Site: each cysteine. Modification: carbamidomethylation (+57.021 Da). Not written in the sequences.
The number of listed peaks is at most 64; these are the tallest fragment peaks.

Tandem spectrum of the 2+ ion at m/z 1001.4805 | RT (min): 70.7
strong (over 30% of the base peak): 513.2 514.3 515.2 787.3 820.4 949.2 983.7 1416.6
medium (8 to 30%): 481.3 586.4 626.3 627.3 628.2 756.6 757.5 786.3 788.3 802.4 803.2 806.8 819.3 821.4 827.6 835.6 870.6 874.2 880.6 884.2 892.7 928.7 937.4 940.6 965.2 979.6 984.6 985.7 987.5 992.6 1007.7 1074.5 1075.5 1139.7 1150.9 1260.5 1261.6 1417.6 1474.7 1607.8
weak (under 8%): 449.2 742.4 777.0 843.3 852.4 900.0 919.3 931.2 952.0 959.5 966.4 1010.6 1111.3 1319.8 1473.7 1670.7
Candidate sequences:
* LEGEECRLSGEGVGPVNIS - 0.99
Chemical formula: C82H136N24O32S
Calculated monoisotopic mass: 2000.9473 Da
Precursor error: -0.4 ppm
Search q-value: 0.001
From protein: Keratin, type II cytoskeletal 5 (KRT5, P13647)
Protein positions: 474-492
Observed mass: 2000.946 Da
Specificity: one end was not made by the enzyme
Peak identities: 949.2 b18²⁺; 787.3 y15²⁺; 1416.6 b13; 1417.6 b13 13C; 1260.5 b11; 987.5 b8; 586.4 y6; 928.7 y10; 1074.5 b9; 992.6 p-H2O²⁺; 1261.6 b11 13C; 880.6 y17²⁺; 835.6 b16²⁺; 874.2 b7; 742.4 y8; 852.4 y16²⁺; 1473.7 b14; 959.5 a8

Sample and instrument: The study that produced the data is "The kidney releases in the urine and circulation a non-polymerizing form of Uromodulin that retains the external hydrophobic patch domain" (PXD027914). The sample was obtained from Homo sapiens. Experimental condition: method: Orbitrap Fusion Lumos, chymotrypsin digest, CID. The peptides come from proteins digested with chymotrypsin. MS/MS fragmentation: CID. Fragment tolerance: 0.5 m/z.